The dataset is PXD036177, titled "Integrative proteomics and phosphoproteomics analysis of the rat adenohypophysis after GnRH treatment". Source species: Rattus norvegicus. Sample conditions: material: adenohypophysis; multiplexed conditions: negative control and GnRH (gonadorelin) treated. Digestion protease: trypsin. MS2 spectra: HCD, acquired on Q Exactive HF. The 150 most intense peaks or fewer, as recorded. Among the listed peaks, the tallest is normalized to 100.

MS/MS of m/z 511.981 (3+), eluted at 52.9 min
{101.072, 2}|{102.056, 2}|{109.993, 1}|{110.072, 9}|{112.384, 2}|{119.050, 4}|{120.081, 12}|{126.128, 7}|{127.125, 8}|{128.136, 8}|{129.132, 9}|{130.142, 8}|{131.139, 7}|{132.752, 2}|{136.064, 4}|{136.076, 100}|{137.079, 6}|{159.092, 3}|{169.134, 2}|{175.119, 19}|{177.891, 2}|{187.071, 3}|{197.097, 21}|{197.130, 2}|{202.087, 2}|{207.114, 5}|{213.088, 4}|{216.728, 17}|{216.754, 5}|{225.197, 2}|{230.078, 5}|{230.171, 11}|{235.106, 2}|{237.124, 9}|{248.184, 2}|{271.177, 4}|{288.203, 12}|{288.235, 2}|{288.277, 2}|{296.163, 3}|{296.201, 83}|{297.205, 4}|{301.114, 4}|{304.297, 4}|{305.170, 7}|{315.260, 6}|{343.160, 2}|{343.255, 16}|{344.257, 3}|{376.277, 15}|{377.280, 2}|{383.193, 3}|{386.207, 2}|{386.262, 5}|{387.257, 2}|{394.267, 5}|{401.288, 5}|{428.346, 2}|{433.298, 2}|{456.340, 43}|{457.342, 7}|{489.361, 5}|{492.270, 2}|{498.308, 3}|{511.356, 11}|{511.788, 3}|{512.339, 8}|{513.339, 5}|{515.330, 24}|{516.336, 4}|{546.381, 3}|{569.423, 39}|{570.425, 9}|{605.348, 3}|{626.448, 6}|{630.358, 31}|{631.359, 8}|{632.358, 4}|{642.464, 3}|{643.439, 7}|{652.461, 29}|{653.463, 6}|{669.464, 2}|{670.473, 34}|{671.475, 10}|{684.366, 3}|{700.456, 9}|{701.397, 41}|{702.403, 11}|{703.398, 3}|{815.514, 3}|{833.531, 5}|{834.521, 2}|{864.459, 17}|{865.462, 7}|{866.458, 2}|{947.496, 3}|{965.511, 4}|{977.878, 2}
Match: [TMT6plex]-LLLTYADNILR, 99%
Chemical formula: C68[13C]4H121N16[15N]O19
Share of listed intensity explained: 65%
Bond coverage: 10 of 10
Neutral mass: 1532.921 Da
Residues whose order the peaks leave open: none
Ions assigned:
mz,ion
126.128,tag reporter
127.125,tag reporter
128.136,tag reporter
129.132,tag reporter
130.142,tag reporter
131.139,tag reporter
136.076,imm(Y)
137.079,imm(Y) 13C
175.119,y1+
187.071,internal-AD
207.114,internal-YA-CO
230.078,internal-DN
230.171,intact tag
235.106,internal-YA
271.177,y2-NH3+
288.203,y2+
301.114,internal-ADN
315.260,a1+
343.160,internal-DNI
343.255,b1+
344.257,b1+ 13C
401.288,y3+
428.346,a2+
456.340,b2+
457.342,b2+ 13C
498.308,y4-NH3+
515.330,y4+
516.336,y4+ 13C
569.423,b3+
570.425,b3+ 13C
630.358,y5+
631.359,y5+ 13C
632.358,y5+ 13C2
652.461,b4-H2O+
653.463,b4-H2O+ 13C
670.473,b4+
671.475,b4+ 13C
684.366,y6-NH3+
701.397,y6+
702.403,y6+ 13C
833.531,b5+
864.459,y7+
865.462,y7+ 13C
866.458,y7+ 13C2
947.496,y8-H2O+
965.511,y8+